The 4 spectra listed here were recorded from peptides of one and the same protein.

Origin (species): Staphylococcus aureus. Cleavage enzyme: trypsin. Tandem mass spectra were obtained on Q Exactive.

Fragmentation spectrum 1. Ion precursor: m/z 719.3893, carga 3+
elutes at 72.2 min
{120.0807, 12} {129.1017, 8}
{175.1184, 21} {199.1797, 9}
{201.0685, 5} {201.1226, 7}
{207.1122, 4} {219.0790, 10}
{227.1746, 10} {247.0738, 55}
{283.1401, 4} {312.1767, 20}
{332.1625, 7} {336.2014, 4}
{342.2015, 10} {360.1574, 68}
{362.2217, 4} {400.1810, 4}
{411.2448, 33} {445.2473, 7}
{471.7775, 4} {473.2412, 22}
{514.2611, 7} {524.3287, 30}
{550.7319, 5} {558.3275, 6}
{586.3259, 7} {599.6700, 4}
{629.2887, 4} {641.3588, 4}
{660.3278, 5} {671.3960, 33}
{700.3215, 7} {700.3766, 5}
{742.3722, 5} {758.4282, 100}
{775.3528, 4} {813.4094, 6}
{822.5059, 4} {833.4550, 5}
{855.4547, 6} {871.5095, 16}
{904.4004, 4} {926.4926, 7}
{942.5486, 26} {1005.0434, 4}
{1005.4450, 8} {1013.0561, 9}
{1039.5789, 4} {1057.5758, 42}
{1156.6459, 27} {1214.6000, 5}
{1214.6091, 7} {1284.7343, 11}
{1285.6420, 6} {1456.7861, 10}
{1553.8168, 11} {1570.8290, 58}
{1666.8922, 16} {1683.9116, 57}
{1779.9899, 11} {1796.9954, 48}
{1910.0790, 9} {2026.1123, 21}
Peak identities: y1 +R 175.1184, y2 +H 312.1767, y3 +V 411.2448, y4 +I 524.3287, y5 +F 671.3960, y5(2+) 336.2014, y6 +S 758.4282, y7 +L 871.5095, y8 +A 942.5486, y8(2+) 471.7775, y9 +D 1057.5758, y10 +V 1156.6459, y11 +K 1284.7343, y13 +GD 1456.7861, y14 +N 1570.8290, y15 +L 1683.9116, y16 +L 1796.9954, y16(3+) 599.6700, y17 +I 1910.0790, y18(2+) +D 1013.0561, b2 +MD 247.0738, b3 +I 360.1574, b4 +L 473.2412, b5 +L 586.3259, b11 1214.6091, b12 +A 1285.6420, y15-NH3 1666.8922, y15-H2O(2+) 833.4550, a2 219.0790, a3 332.1625, a4 445.2473, a5 558.3275, int IL-CO 199.1797, int LS 201.1226, int IL 227.1746, int DIL 342.2015, int LNGD 400.1810, imm(F) 120.0807
Potential peptides: {"MDILLNGDKVDALSFIVHR": 0.99}

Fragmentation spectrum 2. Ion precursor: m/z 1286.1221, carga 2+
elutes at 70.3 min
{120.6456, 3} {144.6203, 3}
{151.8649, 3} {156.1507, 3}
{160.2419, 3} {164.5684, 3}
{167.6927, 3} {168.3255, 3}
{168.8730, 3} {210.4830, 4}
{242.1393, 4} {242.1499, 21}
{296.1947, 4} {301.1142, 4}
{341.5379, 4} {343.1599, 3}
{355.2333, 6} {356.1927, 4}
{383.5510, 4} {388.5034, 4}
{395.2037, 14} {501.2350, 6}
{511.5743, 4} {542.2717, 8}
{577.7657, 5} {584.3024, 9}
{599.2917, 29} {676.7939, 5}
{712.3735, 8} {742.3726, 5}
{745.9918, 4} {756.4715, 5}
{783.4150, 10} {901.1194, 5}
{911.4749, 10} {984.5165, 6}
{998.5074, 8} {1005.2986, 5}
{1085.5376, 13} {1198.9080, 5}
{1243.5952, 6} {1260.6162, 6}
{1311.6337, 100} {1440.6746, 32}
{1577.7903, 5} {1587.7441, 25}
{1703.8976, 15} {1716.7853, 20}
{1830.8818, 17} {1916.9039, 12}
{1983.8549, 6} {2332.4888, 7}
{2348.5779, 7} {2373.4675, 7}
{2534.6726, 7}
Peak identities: y3 +GYR 395.2037, y4 +F 542.2717, y5 +G 599.2917, y6 +L 712.3735, y7 +A 783.4150, y8 +Q 911.4749, y9 +S 998.5074, y10 +S 1085.5376, y12 +PE 1311.6337, y13 +E 1440.6746, y14 +F 1587.7441, y15 +E 1716.7853, y17 +SL 1916.9039, b2 +LQ 242.1499, b3 +L 355.2333, b5 +ND 584.3024, b7 +AS 742.3726, b11 1260.6162, b11-NH3 1243.5952, int NDA 301.1142, int LND 343.1599, int QLN 356.1927
Potential peptides: {"LQLNDASLEFEPESSQALGFGYR": 0.99}

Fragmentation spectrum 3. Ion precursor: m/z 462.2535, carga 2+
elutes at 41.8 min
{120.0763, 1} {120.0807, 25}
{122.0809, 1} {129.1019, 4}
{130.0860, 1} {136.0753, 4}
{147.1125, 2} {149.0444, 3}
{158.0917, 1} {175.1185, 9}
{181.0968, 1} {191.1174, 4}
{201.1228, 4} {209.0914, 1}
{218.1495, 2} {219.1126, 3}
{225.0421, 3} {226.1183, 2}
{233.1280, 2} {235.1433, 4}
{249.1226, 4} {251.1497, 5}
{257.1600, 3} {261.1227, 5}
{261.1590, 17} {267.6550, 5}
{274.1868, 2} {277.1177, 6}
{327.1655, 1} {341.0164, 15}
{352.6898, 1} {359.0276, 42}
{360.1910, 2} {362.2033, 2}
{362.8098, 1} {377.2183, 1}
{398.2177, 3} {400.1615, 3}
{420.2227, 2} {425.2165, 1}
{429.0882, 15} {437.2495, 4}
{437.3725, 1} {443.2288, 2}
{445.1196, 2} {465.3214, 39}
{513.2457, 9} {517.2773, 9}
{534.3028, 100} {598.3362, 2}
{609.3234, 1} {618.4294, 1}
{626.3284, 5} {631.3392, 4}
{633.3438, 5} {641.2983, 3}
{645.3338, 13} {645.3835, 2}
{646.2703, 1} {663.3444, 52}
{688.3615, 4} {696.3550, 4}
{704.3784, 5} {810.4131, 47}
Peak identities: y1 +R 175.1185, y2 +V 274.1868, y3 +Y 437.2495, y4 +P 534.3028, y4(2+) 267.6550, y5 +E 663.3444, y6 +F 810.4131, b2 +IF 261.1590, y1-NH3 158.0917, y2-NH3 257.1600, y3-NH3 420.2227, y4-NH3 517.2773, y5-H2O 645.3338, a3 362.2033, int PY-CO 233.1280, int FE-CO 249.1226, int PY 261.1227, int FE 277.1177, int PYV 360.1910, imm(F) 120.0807, imm(Y) 136.0753
Potential peptides: {"IFEPYVR": 0.99}

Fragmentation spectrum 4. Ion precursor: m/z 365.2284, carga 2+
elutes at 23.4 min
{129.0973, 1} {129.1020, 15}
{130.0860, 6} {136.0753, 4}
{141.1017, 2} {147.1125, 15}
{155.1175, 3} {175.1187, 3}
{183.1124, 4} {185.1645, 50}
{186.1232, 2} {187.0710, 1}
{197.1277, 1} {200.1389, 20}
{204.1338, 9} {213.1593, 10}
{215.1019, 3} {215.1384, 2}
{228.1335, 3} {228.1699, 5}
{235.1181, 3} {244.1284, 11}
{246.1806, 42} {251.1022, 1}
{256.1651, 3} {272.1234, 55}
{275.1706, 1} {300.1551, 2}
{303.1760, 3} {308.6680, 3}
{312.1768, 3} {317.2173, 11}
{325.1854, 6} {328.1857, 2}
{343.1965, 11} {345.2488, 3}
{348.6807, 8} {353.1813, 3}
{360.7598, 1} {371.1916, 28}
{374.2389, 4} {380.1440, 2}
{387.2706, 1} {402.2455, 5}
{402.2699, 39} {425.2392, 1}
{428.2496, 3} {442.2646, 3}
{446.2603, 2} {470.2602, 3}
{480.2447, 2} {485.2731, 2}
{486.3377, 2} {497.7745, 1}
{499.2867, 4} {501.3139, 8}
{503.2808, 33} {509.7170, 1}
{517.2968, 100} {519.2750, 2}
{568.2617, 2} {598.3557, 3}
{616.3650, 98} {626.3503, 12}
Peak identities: y1 +K 147.1125, y2 +V 246.1806, y3 +V 345.2488, y4 +G 402.2699, y5 +D 517.2968, y6 +V 616.3650, b2 +IV 213.1593, b3 +D 328.1857, y1-H2O 129.1020, y1-NH3 130.0860, y2-H2O 228.1699, y5-H2O 499.2867, y6-H2O 598.3557, a2 185.1645, int VD 215.1019, int GVV 256.1651, int VDG 272.1234, int VDGV 371.1916
Potential peptides: {"IVDGVVK": 0.99}

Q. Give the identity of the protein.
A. Elongation factor 4 (lepA, P65271).

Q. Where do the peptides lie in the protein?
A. IVDGVVK (221-227), LQLNDASLEFEPESSQALGFGYR (326-348), IFEPYVR (408-414), MDILLNGDKVDALSFIVHR (493-511).

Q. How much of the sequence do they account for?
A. The coverage comes to 56 of 607 residues, or 9%.